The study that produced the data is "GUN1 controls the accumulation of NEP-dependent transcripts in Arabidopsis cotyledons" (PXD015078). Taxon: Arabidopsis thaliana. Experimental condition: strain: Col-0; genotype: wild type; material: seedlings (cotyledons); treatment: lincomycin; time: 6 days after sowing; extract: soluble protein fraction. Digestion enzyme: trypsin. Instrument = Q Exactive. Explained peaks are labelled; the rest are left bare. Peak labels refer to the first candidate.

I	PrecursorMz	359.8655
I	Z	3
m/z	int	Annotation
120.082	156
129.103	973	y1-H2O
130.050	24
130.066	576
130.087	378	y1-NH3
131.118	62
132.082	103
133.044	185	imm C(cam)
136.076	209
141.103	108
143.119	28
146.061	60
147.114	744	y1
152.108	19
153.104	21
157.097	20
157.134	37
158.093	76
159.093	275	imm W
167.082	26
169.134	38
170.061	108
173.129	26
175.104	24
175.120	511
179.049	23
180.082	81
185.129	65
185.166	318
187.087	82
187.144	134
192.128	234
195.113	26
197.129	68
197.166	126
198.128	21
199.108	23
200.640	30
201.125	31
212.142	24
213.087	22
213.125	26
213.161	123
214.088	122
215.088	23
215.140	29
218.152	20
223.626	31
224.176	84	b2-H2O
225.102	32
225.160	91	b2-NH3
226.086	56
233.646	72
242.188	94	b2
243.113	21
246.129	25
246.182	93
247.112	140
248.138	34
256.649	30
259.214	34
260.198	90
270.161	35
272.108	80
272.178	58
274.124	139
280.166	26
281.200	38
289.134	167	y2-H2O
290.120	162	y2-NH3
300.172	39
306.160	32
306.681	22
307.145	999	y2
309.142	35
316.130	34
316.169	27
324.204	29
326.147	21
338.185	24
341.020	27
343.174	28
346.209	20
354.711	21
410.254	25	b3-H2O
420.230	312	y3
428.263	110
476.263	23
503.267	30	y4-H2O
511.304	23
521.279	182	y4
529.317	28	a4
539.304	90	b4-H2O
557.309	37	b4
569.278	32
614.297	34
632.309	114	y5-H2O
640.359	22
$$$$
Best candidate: KLWETIC[Carbamidomethyl]K [99%]
Modifications: carbamidomethylation on C7; Formula: C49H80N12O13S; Calculated mass: 1076.5689 Da; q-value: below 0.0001; Protein: Gamma-glutamyl peptidase 1 (GGP1, Q9M0A7); Organism: Arabidopsis thaliana; Neutral mass: 1076.575 Da